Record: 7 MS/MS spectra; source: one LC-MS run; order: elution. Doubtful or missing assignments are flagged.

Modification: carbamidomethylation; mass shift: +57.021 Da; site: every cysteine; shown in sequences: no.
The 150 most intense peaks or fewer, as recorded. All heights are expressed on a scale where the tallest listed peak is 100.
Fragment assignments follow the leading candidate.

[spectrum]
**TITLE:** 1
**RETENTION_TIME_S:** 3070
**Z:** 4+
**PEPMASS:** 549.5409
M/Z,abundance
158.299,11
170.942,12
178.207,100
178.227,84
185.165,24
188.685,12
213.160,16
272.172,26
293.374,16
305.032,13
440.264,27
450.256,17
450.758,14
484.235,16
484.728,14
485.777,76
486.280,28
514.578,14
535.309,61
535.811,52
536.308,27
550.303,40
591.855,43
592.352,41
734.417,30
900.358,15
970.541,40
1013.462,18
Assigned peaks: 272.172: y2; 450.256: y6^2; 970.541: y7; 485.777: y7^2; 535.309: y8^2; 591.855: y9^2; 734.417: y12^2; 900.358: b8; 1013.462: b9; 185.165: int LV-CO; 213.160: int LV; 450.758: y6^2+i; 486.280: y7^2+i; 535.811: y8^2+i; 536.308: y8^2+2i; 592.352: y9^2+i
Best match: YPHCAVN[Deamidated]GLLVAEK[GG]QKPR
Confidence: 0.90
Modified residues: deamidation on N7 and a diglycine remnant of ubiquitin on K14
Formula: C96H155N29O28S
Precursor mass error: +1.3 ppm
Cleavages seen: 7 of 17
Precursor neutral mass: 2194.134 Da

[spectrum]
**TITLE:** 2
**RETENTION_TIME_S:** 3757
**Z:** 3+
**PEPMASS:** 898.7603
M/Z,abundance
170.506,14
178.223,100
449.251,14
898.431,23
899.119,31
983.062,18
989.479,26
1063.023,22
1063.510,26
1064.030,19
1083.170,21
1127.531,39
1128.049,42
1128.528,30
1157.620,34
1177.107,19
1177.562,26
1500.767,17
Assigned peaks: 1157.620: y9; 989.479: y16^2; 1063.023: y17^2; 1127.531: y18^2; 898.431: precursor^3
Best match: NPEVEFCGYTTTHPSESK[GG]INLR picked at isotope +1
Confidence: 0.60
Precursor neutral mass: 2693.259 Da (M+1 peak)

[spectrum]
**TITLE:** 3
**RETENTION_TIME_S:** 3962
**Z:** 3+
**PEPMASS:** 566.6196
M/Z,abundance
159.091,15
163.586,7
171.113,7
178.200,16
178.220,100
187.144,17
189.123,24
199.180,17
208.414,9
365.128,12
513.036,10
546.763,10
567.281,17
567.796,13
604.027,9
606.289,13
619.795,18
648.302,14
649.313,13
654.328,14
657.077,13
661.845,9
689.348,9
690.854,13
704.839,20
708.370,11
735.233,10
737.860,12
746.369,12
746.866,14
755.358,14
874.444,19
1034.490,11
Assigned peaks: 189.123: y2; 874.444: b5; 1034.490: b6; 619.795: b8^2; 648.302: b9^2; 704.839: b10^2; 755.358: b11^2; 171.113: y2-H2O; 746.369: b11-H2O^2; 746.866: b11-NH3^2; 365.128: int CGF
Best match: K[GG]NK[GG]FQCGFGLTIG
Confidence: 0.75
Precursor neutral mass: 1696.837 Da

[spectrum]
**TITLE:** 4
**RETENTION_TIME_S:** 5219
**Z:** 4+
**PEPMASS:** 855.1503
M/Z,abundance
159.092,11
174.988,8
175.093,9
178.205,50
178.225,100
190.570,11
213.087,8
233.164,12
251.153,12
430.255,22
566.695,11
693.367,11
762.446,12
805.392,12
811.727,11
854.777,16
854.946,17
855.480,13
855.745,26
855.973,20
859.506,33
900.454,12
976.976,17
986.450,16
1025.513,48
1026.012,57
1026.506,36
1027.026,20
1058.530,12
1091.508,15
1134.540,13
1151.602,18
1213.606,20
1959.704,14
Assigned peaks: 762.446: y5; 859.506: y6; 430.255: y6^2; 976.976: y16^2; 1025.513: y17^2; 159.092: W immonium; 1026.012: y17^2+i; 1026.506: y17^2+2i
Best match: GFMMEPDWPLYPPPSHACEDSLPPYK[GG]LK picked at isotope +1
Confidence: 0.45
Could also be: GFMMEPDWPLYPPPSHACEDSLPPYKLK[GG] picked at isotope +1 (0.15)
Too few site-determining ions to place the modification firmly.
Precursor neutral mass: 3416.572 Da (M+1 peak)

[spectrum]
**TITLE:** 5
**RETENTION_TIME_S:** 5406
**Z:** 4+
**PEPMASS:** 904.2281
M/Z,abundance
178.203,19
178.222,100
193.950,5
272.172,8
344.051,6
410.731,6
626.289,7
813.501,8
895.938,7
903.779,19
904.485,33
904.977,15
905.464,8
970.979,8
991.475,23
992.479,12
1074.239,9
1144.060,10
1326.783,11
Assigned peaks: 272.172: y2; 813.501: y6; 1326.783: y11; 1144.060: b24^2
Best match: AGGPLGLSIVGGSDHSSHPFGVQEPGVFISK[GG]VLPR picked at isotope +1
Confidence: 0.60
Precursor neutral mass: 3612.883 Da (M+1 peak)

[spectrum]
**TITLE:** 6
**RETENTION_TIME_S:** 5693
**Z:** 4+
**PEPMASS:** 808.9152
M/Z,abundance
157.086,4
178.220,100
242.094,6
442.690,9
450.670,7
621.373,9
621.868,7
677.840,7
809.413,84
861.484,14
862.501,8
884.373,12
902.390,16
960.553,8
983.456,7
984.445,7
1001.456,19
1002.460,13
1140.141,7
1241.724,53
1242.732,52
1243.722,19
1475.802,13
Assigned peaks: 861.484: y6; 960.553: y7; 1241.724: y10; 621.373: y10^2; 1475.802: y12; 902.390: b7; 1001.456: b8; 884.373: b7-H2O; 442.690: b7-H2O^2; 983.456: b8-H2O; 984.445: b8-NH3; 1002.460: b8+i; 1242.732: y10+i
Best match: K[GG]EEENASVIDSAELQAYPALVVEK[GG]MLK
Confidence: 0.35
Precursor neutral mass: 3231.632 Da

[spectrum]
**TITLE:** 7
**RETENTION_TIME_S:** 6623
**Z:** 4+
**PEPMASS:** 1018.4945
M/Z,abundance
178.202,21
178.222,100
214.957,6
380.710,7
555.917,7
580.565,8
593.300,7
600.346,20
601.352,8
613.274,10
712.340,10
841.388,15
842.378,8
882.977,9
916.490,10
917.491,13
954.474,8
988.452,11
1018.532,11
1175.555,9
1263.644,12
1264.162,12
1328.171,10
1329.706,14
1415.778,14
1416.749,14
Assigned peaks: 600.346: y5; 916.490: y8; 1415.778: y12; 613.274: b5; 712.340: b6; 841.388: b7; 988.452: b8; 601.352: y5+i; 917.491: y8+i
Best match: HFNDVVEFGENQEFTDDIEYLLSGLK[GG]STQPLNTR picked at isotope +1
Confidence: 0.55
Precursor neutral mass: 4069.949 Da (M+1 peak)

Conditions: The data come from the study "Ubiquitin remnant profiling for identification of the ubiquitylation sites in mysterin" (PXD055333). Sample from Homo sapiens. The peptides come from proteins digested with trypsin. Spectra were recorded on Orbitrap Fusion Lumos using HCD fragmentation.